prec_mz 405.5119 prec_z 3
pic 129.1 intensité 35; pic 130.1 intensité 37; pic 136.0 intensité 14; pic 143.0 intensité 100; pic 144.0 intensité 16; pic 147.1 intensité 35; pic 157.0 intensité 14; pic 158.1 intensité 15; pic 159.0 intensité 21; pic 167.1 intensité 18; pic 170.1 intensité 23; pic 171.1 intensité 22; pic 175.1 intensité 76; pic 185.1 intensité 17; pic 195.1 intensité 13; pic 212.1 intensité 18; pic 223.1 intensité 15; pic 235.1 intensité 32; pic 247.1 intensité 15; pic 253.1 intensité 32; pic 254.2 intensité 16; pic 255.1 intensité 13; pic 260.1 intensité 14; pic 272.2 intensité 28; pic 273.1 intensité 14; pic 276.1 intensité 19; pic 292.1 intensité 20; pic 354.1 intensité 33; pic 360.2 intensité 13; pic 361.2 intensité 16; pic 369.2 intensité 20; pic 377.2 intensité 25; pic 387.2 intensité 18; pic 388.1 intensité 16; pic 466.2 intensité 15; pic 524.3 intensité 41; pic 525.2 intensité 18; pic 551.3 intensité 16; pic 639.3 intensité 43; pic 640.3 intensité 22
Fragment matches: 175.1 = y1, 272.2 = y2, 369.2 = y3, 185.1 = y3^2, 253.1 = b2, 354.1 = b3, 158.1 = y1-NH3, 235.1 = b2-H2O
Sequence: HDTPDLS(ph)PPR
Confidence: 90%
Other possibilities: HDT(ph)PDLSPPR (prob. 5%)
Chemical formula: C48H76N15O20P; Calculated mass: 1213.5129 Da; Precursor mass error: +0.8 ppm; Protein: BUD13 homolog (Bud13, Q8R149); Observed mass: 1213.514 Da; Order not fixed by the main ion series: H1-D2, P4-S7

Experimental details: Sample species: Mus musculus. Spectra from Orbitrap Fusion Lumos. Low-resolution MS/MS; allow 0.5 m/z on fragment masses.